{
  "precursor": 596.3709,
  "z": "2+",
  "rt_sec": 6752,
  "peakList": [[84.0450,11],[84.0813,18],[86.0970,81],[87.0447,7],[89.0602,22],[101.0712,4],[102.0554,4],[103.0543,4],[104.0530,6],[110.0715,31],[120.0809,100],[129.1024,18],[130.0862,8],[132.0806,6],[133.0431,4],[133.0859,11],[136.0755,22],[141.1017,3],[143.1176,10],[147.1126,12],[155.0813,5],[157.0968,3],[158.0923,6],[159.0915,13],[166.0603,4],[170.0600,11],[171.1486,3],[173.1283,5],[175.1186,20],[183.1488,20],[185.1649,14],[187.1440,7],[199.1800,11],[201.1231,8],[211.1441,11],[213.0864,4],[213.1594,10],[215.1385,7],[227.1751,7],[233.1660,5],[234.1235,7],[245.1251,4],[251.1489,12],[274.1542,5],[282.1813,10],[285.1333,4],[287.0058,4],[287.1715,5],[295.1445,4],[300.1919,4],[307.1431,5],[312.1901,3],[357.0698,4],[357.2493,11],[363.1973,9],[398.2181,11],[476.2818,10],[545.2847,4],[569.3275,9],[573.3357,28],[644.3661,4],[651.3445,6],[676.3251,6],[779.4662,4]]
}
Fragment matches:
147.1126  y(1)
357.2493  y(3)
569.3275  y(5)
779.4662  y(7)
213.1594  b(2)
300.1919  b(3)
129.1024  y(1)-H2O
130.0862  y(1)-NH3
282.1813  b(3)-H2O
185.1649  a(2)
84.0813  immonium K-NH3
86.0970  immonium L/I
Call: VLSLPLPDPLK
Match confidence: 0.99
Molecular formula: C57H98N12O15
Calculated mass: 1190.7275 Da
Error: -0.2 ppm
Cleavages seen: 6 of 10
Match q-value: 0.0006
Protein match: Protein-L-isoaspartate O-methyltransferase domain-containing protein 2 (PCMTD2, Q9NV79)
Location: 342-352
Taxon: Homo sapiens
Residues whose order the peaks leave open: V1-L2, P5-L6, P7-D8, P9-L10

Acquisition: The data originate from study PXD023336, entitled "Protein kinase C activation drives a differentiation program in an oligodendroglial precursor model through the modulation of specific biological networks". Sample from Homo sapiens. The sample: strain: MO3.13 oligodendroglial cell line; material: cells; treatment: untreated control; medium: DMEM high glucose with 10% FBS. Digestion of the proteins employed trypsin. How were the spectra acquired? On Q Exactive, using HCD.